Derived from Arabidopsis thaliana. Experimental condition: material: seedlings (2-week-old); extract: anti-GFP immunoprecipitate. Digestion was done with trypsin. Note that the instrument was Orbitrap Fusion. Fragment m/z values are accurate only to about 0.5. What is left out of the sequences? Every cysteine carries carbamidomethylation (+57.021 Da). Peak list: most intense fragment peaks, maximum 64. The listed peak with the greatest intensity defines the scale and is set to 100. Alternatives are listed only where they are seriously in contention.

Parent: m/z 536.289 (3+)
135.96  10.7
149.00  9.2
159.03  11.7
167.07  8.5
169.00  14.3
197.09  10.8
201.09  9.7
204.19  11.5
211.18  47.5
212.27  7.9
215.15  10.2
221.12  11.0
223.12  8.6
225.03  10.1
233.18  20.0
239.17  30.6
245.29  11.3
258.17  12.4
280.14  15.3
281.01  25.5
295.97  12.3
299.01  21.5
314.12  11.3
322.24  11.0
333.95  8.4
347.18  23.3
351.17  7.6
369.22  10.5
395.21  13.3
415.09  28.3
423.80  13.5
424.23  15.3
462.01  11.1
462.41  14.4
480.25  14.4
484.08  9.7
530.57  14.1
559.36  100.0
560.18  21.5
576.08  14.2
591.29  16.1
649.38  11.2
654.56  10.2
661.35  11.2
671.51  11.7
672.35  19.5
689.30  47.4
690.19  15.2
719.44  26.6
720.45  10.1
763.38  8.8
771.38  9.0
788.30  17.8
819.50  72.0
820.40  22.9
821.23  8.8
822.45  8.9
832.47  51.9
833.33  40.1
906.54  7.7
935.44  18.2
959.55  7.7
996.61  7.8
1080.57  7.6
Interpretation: NKMDSLVFLPDTVK [99%]
Modified residues: none | Measured neutral mass: 1605.845 Da | Order not shown by the fragments: N1-D4, S5-L6, P10-D11, T12-K14
Peaks accounted for:
| m/z | ion |
|---|---|
| 215.15 | a2 |
| 245.29 | b4^2+ |
| 347.18 | y3 |
| 530.57 | precursor-H2O^3+ |
| 559.36 | y5 |
| 560.18 | y5 iso1 |
| 661.35 | a6 |
| 672.35 | y6 |
| 689.30 | b6 |
| 690.19 | b6 iso1 |
| 788.30 | b7 |
| 819.50 | y7 |
| 820.40 | y7 iso1 |
| 935.44 | b8 |